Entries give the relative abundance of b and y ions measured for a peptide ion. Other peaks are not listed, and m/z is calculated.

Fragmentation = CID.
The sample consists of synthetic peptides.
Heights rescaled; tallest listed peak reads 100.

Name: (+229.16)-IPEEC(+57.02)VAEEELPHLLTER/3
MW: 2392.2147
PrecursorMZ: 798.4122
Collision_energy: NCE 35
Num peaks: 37
304.162 1 y2
343.254 13 b1
384.722 9 y6^2
405.209 7 y3
433.248 22 y7^2
489.790 3 y8^2
518.293 14 y4
554.311 3 y9^2
569.350 6 b3
618.833 3 y10^2
631.377 13 y5
683.354 4 y11^2
698.392 9 b4
718.873 5 y12^2
768.436 18 y6
848.422 4 y14^2
858.423 17 b5
865.489 100 y7
881.930 15 b13^2
912.943 2 y15^2
938.472 12 b14^2
957.491 28 b6
977.465 2 y16^2
978.573 13 y8
995.014 16 b15^2
1025.991 11 y17^2
1028.528 22 b7
1045.537 3 b16^2
1107.616 10 y9
1110.059 8 b17^2
1157.571 12 b8
1236.658 8 y10
1286.614 3 b9
1365.701 4 y11
1415.656 8 b10
1436.738 4 y12
1528.740 10 b11

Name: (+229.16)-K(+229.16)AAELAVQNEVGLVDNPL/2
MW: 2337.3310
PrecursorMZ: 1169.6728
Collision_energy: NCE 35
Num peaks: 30
557.293 1 y5
587.428 4 b1
658.465 2 b2
692.422 8 b9^2
727.398 3 y7
729.502 3 b3
756.943 33 b10^2
806.477 21 b11^2
826.467 7 y8
834.988 49 b12^2
858.545 9 b4
891.530 49 b13^2
941.064 40 b14^2
971.629 10 b5
998.578 70 b15^2
1042.666 18 b6
1055.599 100 b16^2
1069.552 2 y10
1104.125 10 b17^2
1141.734 25 b7
1197.611 1 y11
1269.793 14 b8
1296.679 1 y12
1383.836 6 b9
1512.879 12 b10
1611.947 23 b11
1668.969 3 b12
1782.053 5 b13
1881.121 2 b14
1996.148 3 b15

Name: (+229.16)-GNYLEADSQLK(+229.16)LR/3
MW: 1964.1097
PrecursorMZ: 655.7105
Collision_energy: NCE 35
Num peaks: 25
287.192 1 b1
288.203 1 y2
379.776 2 y4^2
401.235 2 b2
443.805 1 y5^2
487.321 100 y6^2
544.835 3 y7^2
564.298 9 b3
580.353 25 y8^2
644.875 4 y9^2
645.461 3 y3
677.382 6 b4
701.417 2 y10^2
758.545 2 y4
782.948 3 y11^2
806.425 16 b5
839.970 14 y12^2
877.462 3 b6
886.604 1 y5
896.006 17 b12^2
973.636 2 y6
992.489 36 b7
1088.662 1 y7
1159.700 2 y8
1207.579 1 b9

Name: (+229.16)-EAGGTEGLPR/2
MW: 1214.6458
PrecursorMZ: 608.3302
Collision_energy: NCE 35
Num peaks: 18
175.119 3 y1
272.172 12 y2
359.213 36 b1
385.256 2 y3
430.250 16 b2
442.277 100 y4
487.271 9 b3
544.293 8 b4
571.320 4 y5
645.341 15 b5
672.367 3 y6
729.389 8 y7
774.383 65 b6
786.410 27 y8
831.405 44 b7
857.448 47 y9
944.489 57 b8
1041.541 6 b9

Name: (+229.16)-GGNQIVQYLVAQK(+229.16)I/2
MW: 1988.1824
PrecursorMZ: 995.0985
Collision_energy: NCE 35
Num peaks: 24
344.213 3 b2
458.256 12 b3
489.360 25 y2
586.315 54 b4
617.418 24 y3
688.456 70 y4
699.399 58 b5
787.524 45 y5
798.467 51 b6
900.608 39 y6
926.526 57 b7
929.551 100 b13^2
1063.671 39 y7
1089.589 49 b8
1191.730 44 y8
1202.673 54 b9
1290.798 50 y9
1301.741 51 b10
1372.779 23 b11
1403.882 12 y10
1500.837 16 b12
1531.941 4 y11
1645.984 1 y12
1703.005 4 y13

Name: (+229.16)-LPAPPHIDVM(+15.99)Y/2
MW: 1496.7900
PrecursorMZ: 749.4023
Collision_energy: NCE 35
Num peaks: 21
329.117 10 y2
343.254 23 b1
421.758 25 b6^2
428.185 4 y3
440.307 2 b2
478.300 14 b7^2
511.344 41 b3
535.813 80 b8^2
543.212 3 y4
585.348 73 b9^2
608.397 4 b4
656.296 4 y5
658.865 100 b10^2
793.355 3 y6
842.509 23 b6
890.408 3 y7
955.593 27 b7
987.460 35 y8
1070.620 12 b8
1155.550 28 y10
1169.688 11 b9

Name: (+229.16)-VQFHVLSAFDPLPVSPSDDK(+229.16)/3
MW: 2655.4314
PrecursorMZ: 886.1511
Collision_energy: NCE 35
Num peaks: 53
329.239 2 b1
371.216 9 b4^2
376.276 14 y1
395.711 2 y5^2
420.750 13 b5^2
439.227 5 y6^2
457.297 3 b2
477.292 16 b6^2
491.303 6 y2
520.808 11 b7^2
537.287 33 y8^2
556.327 11 b8^2
593.829 2 y9^2
604.366 5 b3
606.330 2 y3
629.861 16 b9^2
642.356 31 y10^2
687.374 96 b10^2
693.362 7 y4
699.869 16 y11^2
735.901 48 b11^2
741.424 8 b4
773.404 4 y12^2
790.414 51 y5
792.443 97 b12^2
808.922 4 y13^2
840.493 14 b5
852.438 3 y14^2
877.446 23 y6
890.503 2 b14^2
908.980 2 y15^2
934.019 19 b15^2
953.577 14 b6
958.514 1 y16^2
976.515 6 y7
1026.062 2 b17^2
1027.044 1 y17^2
1040.609 3 b7
1073.568 100 y8
1083.575 4 b18^2
1100.578 1 y18^2
1111.646 13 b8
1141.089 10 b19^2
1164.607 4 y19^2
1186.652 4 y9
1258.715 9 b9
1283.704 36 y10
1373.741 32 b10
1398.731 9 y11
1545.800 2 y12
1583.878 12 b12
1616.837 4 y13
1703.869 1 y14

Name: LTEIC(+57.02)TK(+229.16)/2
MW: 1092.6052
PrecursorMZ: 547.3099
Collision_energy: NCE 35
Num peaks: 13
215.139 8 b2
344.182 23 b3
375.723 9 y4^2
376.276 62 y1
440.244 21 y5^2
457.266 49 b4
477.323 55 y2
490.768 17 y6^2
617.296 23 b5
637.354 100 y3
718.344 11 b6
750.438 25 y4
879.481 11 y5

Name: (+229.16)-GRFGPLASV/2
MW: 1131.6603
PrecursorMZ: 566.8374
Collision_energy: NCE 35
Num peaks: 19
205.118 13 y2
276.155 2 y3
287.192 1 b1
324.195 5 b4^2
372.721 7 b5^2
429.263 40 b6^2
443.293 10 b2
464.782 89 b7^2
486.292 14 y5
508.298 100 b8^2
543.314 6 y6
590.361 3 b3
647.383 8 b4
690.382 4 y7
744.435 2 b5
846.483 2 y8
857.519 11 b6
928.557 21 b7
1015.589 3 b8

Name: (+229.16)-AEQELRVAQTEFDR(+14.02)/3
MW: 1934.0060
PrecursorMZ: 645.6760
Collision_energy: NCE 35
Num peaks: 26
189.135 5 y1
301.207 2 b1
304.162 1 y2
430.250 7 b2
451.230 8 y3
478.772 7 b6^2
528.306 1 b7^2
558.308 6 b3
563.825 2 b8^2
568.296 2 y9^2
580.273 2 y4
624.838 71 y10^2
627.854 6 b9^2
678.378 4 b10^2
681.320 4 y5
687.351 51 b4
689.360 3 y11^2
742.899 23 b11^2
753.389 11 y12^2
800.435 3 b5
809.379 5 y6
816.433 9 b12^2
817.910 5 y13^2
873.947 100 b13^2
880.416 11 y7
979.484 7 y8

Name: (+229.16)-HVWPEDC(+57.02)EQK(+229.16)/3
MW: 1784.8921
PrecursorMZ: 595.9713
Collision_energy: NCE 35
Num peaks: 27
252.671 2 y2^2
317.192 1 y3^2
326.692 5 b3^2
367.229 3 b1
375.218 10 b4^2
376.276 45 y1
397.207 10 y4^2
439.740 11 b5^2
454.721 8 y5^2
466.298 20 b2
497.253 21 b6^2
504.334 41 y2
567.769 90 y7^2
577.269 23 b7^2
633.377 21 y3
641.790 46 b8^2
652.377 100 b3
660.808 18 y8^2
705.819 24 b9^2
793.408 11 y4
878.472 10 b5
908.435 9 y5
993.499 9 b6
1037.477 4 y6
1134.530 2 y7
1153.530 2 b7
1282.572 2 b8

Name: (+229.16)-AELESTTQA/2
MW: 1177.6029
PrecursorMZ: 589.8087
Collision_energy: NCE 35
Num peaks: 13
218.114 25 y2
301.207 2 b1
319.161 17 y3
420.209 8 y4
430.250 19 b2
507.241 17 y5
543.334 11 b3
636.284 4 y6
672.377 47 b4
749.368 2 y7
759.409 26 b5
860.456 89 b6
961.504 100 b7

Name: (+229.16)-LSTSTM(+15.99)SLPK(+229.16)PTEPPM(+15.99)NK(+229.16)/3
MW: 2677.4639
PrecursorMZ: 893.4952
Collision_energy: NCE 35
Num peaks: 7
760.942 100 b10^2
806.960 100 y10^2
831.460 71 y5
866.449 71 b6
924.513 71 b13^2
1066.565 29 b8
1158.603 43 y8

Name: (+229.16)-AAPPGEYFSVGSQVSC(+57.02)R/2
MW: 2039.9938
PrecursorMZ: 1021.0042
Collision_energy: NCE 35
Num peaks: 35
301.207 9 b1
372.244 30 b2
422.182 3 y3
446.719 2 y8^2
469.297 3 b3
490.235 3 y9^2
521.250 2 y4
623.371 3 b5
645.301 1 y11^2
649.309 2 y5
736.341 3 y6
752.414 10 b6
786.859 5 y14^2
793.362 16 y7
835.386 100 y15^2
870.904 6 y16^2
892.431 8 y8
915.477 5 b7
979.463 11 y9
1062.546 4 b8
1126.531 7 y10
1149.578 5 b9
1248.646 6 b10
1289.594 17 y11
1305.668 1 b11
1392.700 2 b12
1418.637 2 y12
1475.658 6 y13
1520.758 3 b13
1572.711 16 y14
1619.827 2 b14
1669.764 74 y15
1706.859 1 b15
1740.801 13 y16
1866.889 3 b16